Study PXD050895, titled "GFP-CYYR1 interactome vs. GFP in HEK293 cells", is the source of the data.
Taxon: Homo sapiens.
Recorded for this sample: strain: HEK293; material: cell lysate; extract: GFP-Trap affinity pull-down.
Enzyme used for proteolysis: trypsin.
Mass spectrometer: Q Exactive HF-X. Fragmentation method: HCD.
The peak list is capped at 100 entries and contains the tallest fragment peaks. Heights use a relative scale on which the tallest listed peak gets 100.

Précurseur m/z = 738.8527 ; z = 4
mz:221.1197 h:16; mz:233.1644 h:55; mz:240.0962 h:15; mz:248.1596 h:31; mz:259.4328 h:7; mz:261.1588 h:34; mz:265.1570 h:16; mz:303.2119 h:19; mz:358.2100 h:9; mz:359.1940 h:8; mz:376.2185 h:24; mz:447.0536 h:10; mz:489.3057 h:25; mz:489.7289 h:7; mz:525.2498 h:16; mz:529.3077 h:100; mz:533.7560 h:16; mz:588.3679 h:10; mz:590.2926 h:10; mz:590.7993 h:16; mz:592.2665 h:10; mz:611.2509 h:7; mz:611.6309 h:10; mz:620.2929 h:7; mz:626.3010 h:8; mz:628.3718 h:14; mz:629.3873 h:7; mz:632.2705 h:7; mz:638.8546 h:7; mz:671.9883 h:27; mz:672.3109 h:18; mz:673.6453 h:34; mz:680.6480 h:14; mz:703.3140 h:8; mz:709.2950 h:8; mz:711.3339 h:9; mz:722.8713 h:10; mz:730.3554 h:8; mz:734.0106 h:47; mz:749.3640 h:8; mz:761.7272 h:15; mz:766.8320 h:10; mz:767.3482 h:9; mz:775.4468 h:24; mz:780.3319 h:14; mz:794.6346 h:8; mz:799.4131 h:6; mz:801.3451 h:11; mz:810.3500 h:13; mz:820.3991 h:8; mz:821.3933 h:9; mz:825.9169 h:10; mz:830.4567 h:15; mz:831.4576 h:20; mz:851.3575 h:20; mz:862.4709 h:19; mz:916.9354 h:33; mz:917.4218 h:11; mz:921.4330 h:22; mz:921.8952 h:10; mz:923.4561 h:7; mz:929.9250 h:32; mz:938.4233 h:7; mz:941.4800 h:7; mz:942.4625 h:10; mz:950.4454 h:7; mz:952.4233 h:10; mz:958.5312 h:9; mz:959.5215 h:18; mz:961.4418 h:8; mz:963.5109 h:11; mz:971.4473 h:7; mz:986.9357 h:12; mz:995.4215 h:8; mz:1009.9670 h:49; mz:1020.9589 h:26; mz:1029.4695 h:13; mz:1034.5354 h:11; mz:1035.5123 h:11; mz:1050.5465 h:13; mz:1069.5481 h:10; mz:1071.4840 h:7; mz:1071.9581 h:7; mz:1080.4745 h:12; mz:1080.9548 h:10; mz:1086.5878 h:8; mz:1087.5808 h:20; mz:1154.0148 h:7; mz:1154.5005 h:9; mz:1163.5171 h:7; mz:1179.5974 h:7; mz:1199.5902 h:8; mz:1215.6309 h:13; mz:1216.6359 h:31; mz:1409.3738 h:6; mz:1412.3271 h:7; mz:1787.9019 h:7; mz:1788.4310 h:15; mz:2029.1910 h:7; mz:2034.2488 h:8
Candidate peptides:
  MSSEMHSLHNHLQSPWSTSFVPEKR (prob. 90%)
Modified residues: none | Chemical formula: C128H194N38O39S2 | Precursor error: +0.3 ppm | Matched intensity: 20% | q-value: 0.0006
Assignments: 303.2119 (y2), 529.3077 (y4), 265.1570 (y4^2), 628.3718 (y5), 775.4468 (y6), 862.4709 (y7), 963.5109 (y8), 1050.5465 (y9), 766.8320 (b13^2), 810.3500 (b14^2), 995.4215 (b17^2), 801.3451 (b14-18^2), 1080.4745 (b19-18^2), 1080.9548 (b19-17^2), 1154.0148 (b20-18^2), 1154.5005 (b20-17^2)
Probably co-isolated: FLEQQNQVLQTK (2+), giving 248.1596 (y2), 261.1588 (b2), 376.2185 (y3), 588.3679 (y5), 1086.5878 (y9), 1215.6309 (y10)